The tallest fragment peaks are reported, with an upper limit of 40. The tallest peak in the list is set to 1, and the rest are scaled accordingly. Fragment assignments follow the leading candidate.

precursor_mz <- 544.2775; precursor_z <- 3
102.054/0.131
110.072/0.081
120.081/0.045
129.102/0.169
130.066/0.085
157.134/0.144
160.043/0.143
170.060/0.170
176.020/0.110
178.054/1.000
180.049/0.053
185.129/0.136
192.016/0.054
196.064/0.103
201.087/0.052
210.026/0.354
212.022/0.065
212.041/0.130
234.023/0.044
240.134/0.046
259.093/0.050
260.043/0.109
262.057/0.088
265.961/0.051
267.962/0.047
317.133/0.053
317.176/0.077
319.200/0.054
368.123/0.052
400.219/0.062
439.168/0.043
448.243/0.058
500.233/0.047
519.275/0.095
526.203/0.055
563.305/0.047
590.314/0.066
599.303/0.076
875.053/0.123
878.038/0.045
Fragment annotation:
319.200  y3
448.243  y4
519.275  y5
590.314  y6
185.129  b2
599.303  b6
102.054  y1-H2O
157.134  a2
Peptide matches:
#1 ALVEGEIAEEAAEKAT: 90%
Mods: none
Monoisotopic mass: 1629.8097 Da
Error: +0.6 ppm
Matched intensity: 17%
Observed mass: 1629.811 Da

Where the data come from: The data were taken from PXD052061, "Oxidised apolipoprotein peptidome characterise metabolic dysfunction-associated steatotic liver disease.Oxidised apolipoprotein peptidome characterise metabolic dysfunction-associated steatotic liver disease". Source species: Homo sapiens. Conditions of this sample: material: serum. Note that the peptides were measured with no protease digestion. Acquired on Q Exactive.